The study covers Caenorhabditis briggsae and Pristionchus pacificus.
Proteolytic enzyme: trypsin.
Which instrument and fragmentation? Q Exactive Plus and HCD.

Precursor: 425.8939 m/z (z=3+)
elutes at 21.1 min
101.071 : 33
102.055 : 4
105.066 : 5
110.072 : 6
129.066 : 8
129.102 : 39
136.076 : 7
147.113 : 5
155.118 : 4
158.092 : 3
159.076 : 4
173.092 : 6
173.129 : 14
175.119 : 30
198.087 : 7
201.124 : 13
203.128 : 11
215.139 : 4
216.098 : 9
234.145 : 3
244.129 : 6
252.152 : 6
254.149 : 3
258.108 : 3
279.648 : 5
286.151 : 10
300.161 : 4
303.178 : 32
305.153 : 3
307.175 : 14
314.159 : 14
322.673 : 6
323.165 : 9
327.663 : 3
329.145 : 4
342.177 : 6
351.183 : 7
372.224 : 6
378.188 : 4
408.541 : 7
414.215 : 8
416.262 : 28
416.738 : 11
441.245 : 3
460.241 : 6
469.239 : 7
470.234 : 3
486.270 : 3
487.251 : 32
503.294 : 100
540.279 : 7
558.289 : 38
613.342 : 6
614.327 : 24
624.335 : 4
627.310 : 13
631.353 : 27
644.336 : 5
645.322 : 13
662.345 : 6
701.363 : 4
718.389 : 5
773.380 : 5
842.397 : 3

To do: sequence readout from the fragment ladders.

A precursor at m/z 425.8939 with charge 3+ means a neutral mass of 1274.660 Da.

From a start of water plus a proton (19.018), the y ions read from the C-terminal end:
y1 175.119: +156.101 = R
y2 303.178: +128.059 = Q
y3 416.262: +113.084 = L/I
y4 503.294: +87.032 = S
y5 631.353: +128.059 = Q
y6 718.389: +87.036 = S
Step from the last y ion to MH+: 557.28 = an open gap

The b ions, taken from the N-terminus, build up from a proton (1.007):
b(n) 372.224: +371.217 = an open gap
b(n) 487.251: +115.027 = D
b(n) 558.289: +71.038 = A
b(n) 645.322: +87.033 = S
b(n) 773.380: +128.058 = Q

Together the steps give [gap 371.217]DASQSLQR, with each open stretch written as its mass. L = Leu or Ile.

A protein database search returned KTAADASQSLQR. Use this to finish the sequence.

371.217: KTAA, 371.217 by calculation
Peptide mass: 1274.658 Da (calculated).

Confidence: confident
Assignments:
y_1 175.119
y_2 303.178
y_3 416.262
y_4 503.294
y_4++ 252.152
y_5 631.353
y_6 718.389
b_4 372.224
b_5 487.251
b_5++ 244.129
b_6 558.289
b_6++ 279.648
b_7 645.322
b_7++ 323.165
b_8 773.380
y_1-NH3 158.092
y_2-NH3 286.151
y_4-NH3 486.270
y_5-H2O 613.342
y_5-NH3 614.327
y_5-H2O++ 307.175
y_6-NH3 701.363
y_6-NH3++ 351.183
b_5-H2O 469.239
b_6-H2O 540.279
b_7-H2O 627.310
b_7-H2O++ 314.159
b_8-H2O++ 378.188
b_9-H2O 842.397
AS internal 159.076
TA internal 173.092
SL-CO internal 173.129
SQ-H2O internal 198.087
SL internal 201.124
SQ internal 216.098
AAD internal 258.108
AADA internal 329.145
immonium Q 101.071